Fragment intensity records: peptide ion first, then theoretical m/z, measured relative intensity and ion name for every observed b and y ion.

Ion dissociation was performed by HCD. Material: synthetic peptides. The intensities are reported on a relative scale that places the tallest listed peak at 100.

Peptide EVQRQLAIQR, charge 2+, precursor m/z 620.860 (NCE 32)
mz[175.1190]=100[y1]  mz[229.1183]=10[b2]  mz[303.1775]=28[y2]  mz[321.1719]=3[b5(2+)]
mz[357.1768]=4[b3]  mz[377.7140]=6[b6(2+)]  mz[413.2325]=10[b7(2+)]  mz[416.2616]=25[y3]
mz[442.7749]=9[y7(2+)]  mz[469.7745]=2[b8(2+)]  mz[487.2987]=54[y4]  mz[506.8042]=11[y8(2+)]
mz[513.2780]=20[b4]  mz[556.3384]=100[y9(2+)]  mz[600.3828]=41[y5]  mz[641.3365]=12[b5]
mz[728.4413]=60[y6]  mz[754.4206]=23[b6]  mz[825.4577]=58[b7]  mz[938.5418]=62[b8]
mz[1066.6003]=62[b9]

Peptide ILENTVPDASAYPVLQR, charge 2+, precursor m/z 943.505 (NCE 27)
mz[175.1190]=1[y1]  mz[227.1754]=2[b2]  mz[303.1775]=1[y2]  mz[356.2180]=2[b3]
mz[416.2616]=1[y3]  mz[470.2609]=2[b4]  mz[515.3300]=1[y4]  mz[571.3086]=4[b5]
mz[608.8196]=2[y11(2+)]  mz[612.3828]=11[y5]  mz[658.3539]=1[y12(2+)]  mz[670.3770]=6[b6]
mz[775.4461]=3[y6]  mz[830.4205]=1[y15(2+)]  mz[846.4832]=3[y7]  mz[933.5153]=4[y8]
mz[1004.5524]=6[y9]  mz[1119.5793]=2[y10]  mz[1216.6321]=100[y11]  mz[1274.6263]=1[b12]
mz[1315.7004]=5[y12]  mz[1416.7482]=2[y13]  mz[1530.7911]=1[y14]  mz[1659.8336]=1[y15]

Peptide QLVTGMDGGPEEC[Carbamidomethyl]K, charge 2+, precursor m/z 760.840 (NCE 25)
mz[147.1128]=5[y1]  mz[242.1499]=54[b2]  mz[307.1435]=26[y2]  mz[341.2183]=49[b3]
mz[436.1860]=11[y3]  mz[442.2660]=11[b4]  mz[499.2875]=4[b5]  mz[540.2103]=2[y10(2+)]
mz[590.7341]=40[y11(2+)]  mz[630.3279]=5[b6]  mz[640.2683]=17[y12(2+)]  mz[662.2814]=16[y5]
mz[696.8103]=1[y13(2+)]  mz[719.3029]=13[y6]  mz[776.3243]=43[y7]  mz[891.3513]=55[y8]
mz[1022.3918]=20[y9]  mz[1079.4132]=73[y10]  mz[1180.4609]=100[y11]  mz[1214.5358]=4[b12]
mz[1279.5293]=57[y12]

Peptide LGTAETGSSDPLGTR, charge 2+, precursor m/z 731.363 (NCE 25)
mz[171.1128]=2[b2]  mz[175.1190]=5[y1]  mz[272.1605]=13[b3]  mz[333.1881]=15[y3]
mz[343.1976]=9[b4]  mz[472.2402]=22[b5]  mz[495.7462]=2[y10(2+)]  mz[543.3250]=65[y5]
mz[560.2675]=4[y11(2+)]  mz[573.2878]=9[b6]  mz[595.7860]=7[y12(2+)]  mz[630.3093]=3[b7]
mz[646.3099]=8[y13(2+)]  mz[658.3519]=12[y6]  mz[674.8206]=2[y14(2+)]  mz[717.3414]=2[b8]
mz[745.3839]=23[y7]  mz[832.4159]=29[y8]  mz[889.4374]=79[y9]  mz[919.4003]=18[b10]
mz[990.4850]=100[y10]  mz[1119.5277]=50[y11]  mz[1129.5371]=3[b12]  mz[1190.5648]=19[y12]
mz[1291.6124]=2[y13]

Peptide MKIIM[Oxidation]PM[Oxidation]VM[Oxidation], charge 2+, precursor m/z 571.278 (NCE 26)
mz[166.0532]=49[y1]  mz[260.1427]=11[b2]  mz[265.1216]=15[y2]  mz[317.1768]=1[b5(2+)]
mz[365.7032]=1[b6(2+)]  mz[373.2268]=9[b3]  mz[412.1570]=3[y3]  mz[439.2209]=8[b7(2+)]
mz[486.3109]=19[b4]  mz[488.7551]=5[b8(2+)]  mz[505.7578]=1[y8(2+)]  mz[509.2098]=100[y4]
mz[633.3463]=59[b5]  mz[656.2452]=20[y5]  mz[730.3990]=1[b6]  mz[769.3293]=2[y6]
mz[877.4344]=13[b7]  mz[882.4133]=4[y7]  mz[976.5028]=31[b8]  mz[1010.5083]=1[y8]

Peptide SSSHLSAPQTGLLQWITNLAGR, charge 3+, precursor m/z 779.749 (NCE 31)
mz[175.1190]=5[y1]  mz[232.1404]=20[y2]  mz[303.1775]=16[y3]  mz[384.1878]=4[b8(2+)]
mz[399.1623]=6[b4]  mz[416.2616]=8[y4]  mz[448.2170]=8[b9(2+)]  mz[465.7614]=4[y8(2+)]
mz[498.7409]=4[b10(2+)]  mz[512.2463]=17[b5]  mz[527.2516]=32[b11(2+)]  mz[530.3045]=19[y5]
mz[583.7936]=24[b12(2+)]  mz[599.2784]=8[b6]  mz[631.3522]=86[y6]  mz[640.3357]=9[b13(2+)]
mz[670.3155]=37[b7]  mz[704.3650]=6[b14(2+)]  mz[744.4363]=79[y7]  mz[767.3682]=2[b8]
mz[797.4046]=10[b15(2+)]  mz[834.4650]=4[y15(2+)]  mz[853.9467]=2[b16(2+)]  mz[895.4268]=13[b9]
mz[913.4996]=5[y17(2+)]  mz[930.5156]=100[y8]  mz[996.4745]=6[b10]  mz[1053.4960]=29[b11]
mz[1058.5741]=62[y9]  mz[1166.5801]=31[b12]  mz[1171.6582]=19[y10]  mz[1279.6641]=12[b13]
mz[1284.7423]=2[y11]  mz[1341.7638]=2[y12]  mz[1407.7227]=10[b14]  mz[1442.8114]=3[y13]

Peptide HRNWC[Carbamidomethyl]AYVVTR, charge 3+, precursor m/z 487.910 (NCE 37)
mz[147.5873]=4[b2(2+)]  mz[175.1190]=52[y1]  mz[204.6087]=8[b3(2+)]  mz[276.1666]=24[y2]
mz[294.1673]=17[b2]  mz[297.6484]=20[b4(2+)]  mz[375.2350]=77[y3]  mz[377.6637]=49[b5(2+)]
mz[408.2102]=22[b3]  mz[413.1823]=34[b6(2+)]  mz[474.3035]=100[y4]  mz[494.7140]=9[b7(2+)]
mz[544.2482]=1[b8(2+)]  mz[594.2896]=17[b4]  mz[637.3668]=75[y5]  mz[662.8326]=15[y10(2+)]
mz[708.4039]=56[y6]  mz[754.3202]=8[b5]  mz[825.3573]=21[b6]  mz[868.4346]=14[y7]
mz[988.4207]=9[b7]  mz[1054.5139]=1[y8]  mz[1168.5568]=1[y9]

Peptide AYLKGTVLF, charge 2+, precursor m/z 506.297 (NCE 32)
mz[166.0863]=100[y1]  mz[235.1077]=18[b2]  mz[279.1703]=23[y2]  mz[348.1918]=6[b3]
mz[476.2867]=3[b4]  mz[533.3082]=4[b5]  mz[634.3559]=14[b6]  mz[664.4028]=7[y6]
mz[733.4243]=49[b7]  mz[777.4869]=13[y7]  mz[846.5084]=12[b8]  mz[940.5502]=1[y8]

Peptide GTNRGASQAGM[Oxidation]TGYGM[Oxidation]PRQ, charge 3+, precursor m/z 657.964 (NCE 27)
mz[147.0764]=5[y1]  mz[159.0764]=4[b2]  mz[274.1365]=1[y4(2+)]  mz[302.6472]=1[y5(2+)]
mz[303.1775]=1[y2]  mz[322.6592]=1[b7(2+)]  mz[384.1789]=9[y6(2+)]  mz[386.6884]=7[b8(2+)]
mz[400.2303]=68[y3]  mz[412.6896]=5[y7(2+)]  mz[422.2070]=11[b9(2+)]  mz[429.2205]=6[b4]
mz[450.7177]=23[b10(2+)]  mz[463.2134]=16[y8(2+)]  mz[486.2419]=3[b5]  mz[524.2355]=27[b11(2+)]
mz[536.7311]=9[y9(2+)]  mz[547.2657]=12[y4]  mz[557.2791]=20[b6]  mz[565.2419]=6[y10(2+)]
mz[574.7593]=12[b12(2+)]  mz[600.7604]=6[y11(2+)]  mz[603.2700]=14[b13(2+)]  mz[604.2872]=100[y5]
mz[644.3110]=17[b7]  mz[664.7897]=2[y12(2+)]  mz[684.8017]=4[b14(2+)]  mz[708.3057]=2[y13(2+)]
mz[713.3124]=4[b15(2+)]  mz[767.3505]=47[y6]  mz[772.3696]=41[b8]  mz[786.8301]=4[b16(2+)]
mz[824.3719]=86[y7]  mz[843.4067]=45[b9]  mz[850.3856]=1[y16(2+)]  mz[900.4282]=45[b10]
mz[907.4070]=6[y17(2+)]  mz[913.4070]=3[b18(2+)]  mz[925.4196]=66[y8]  mz[1047.4636]=19[b11]
mz[1072.4551]=7[y9]  mz[1129.4764]=13[y10]  mz[1148.5114]=4[b12]  mz[1200.5135]=4[y11]
mz[1205.5327]=7[b13]  mz[1368.5961]=1[b14]

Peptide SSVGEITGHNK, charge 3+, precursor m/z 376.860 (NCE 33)
mz[131.0815]=8[y2(2+)]  mz[147.1128]=22[y1]  mz[175.0713]=25[b2]  mz[199.6110]=2[y3(2+)]
mz[261.1557]=39[y2]  mz[278.6455]=6[y5(2+)]  mz[331.1612]=3[b4]  mz[335.1876]=9[y6(2+)]
mz[398.2146]=29[y3]  mz[399.7089]=2[y7(2+)]  mz[428.2196]=8[y8(2+)]  mz[455.2361]=48[y4]
mz[460.2038]=2[b5]  mz[556.2838]=100[y5]  mz[669.3679]=41[y6]  mz[798.4105]=6[y7]
mz[855.4319]=43[y8]

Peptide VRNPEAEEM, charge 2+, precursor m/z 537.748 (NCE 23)
mz[150.0583]=57[y1]  mz[256.1768]=7[b2]  mz[279.1009]=26[y2]  mz[298.6612]=1[b5(2+)]
mz[334.1797]=4[b6(2+)]  mz[370.2197]=9[b3]  mz[398.7010]=23[b7(2+)]  mz[408.1435]=7[y3]
mz[463.2223]=51[b8(2+)]  mz[467.2725]=1[b4]  mz[479.1806]=8[y4]  mz[596.3151]=31[b5]
mz[667.3522]=41[b6]  mz[705.2760]=6[y6]  mz[796.3948]=100[b7]  mz[819.3189]=5[y7]
mz[925.4374]=92[b8]  mz[975.4200]=1[y8]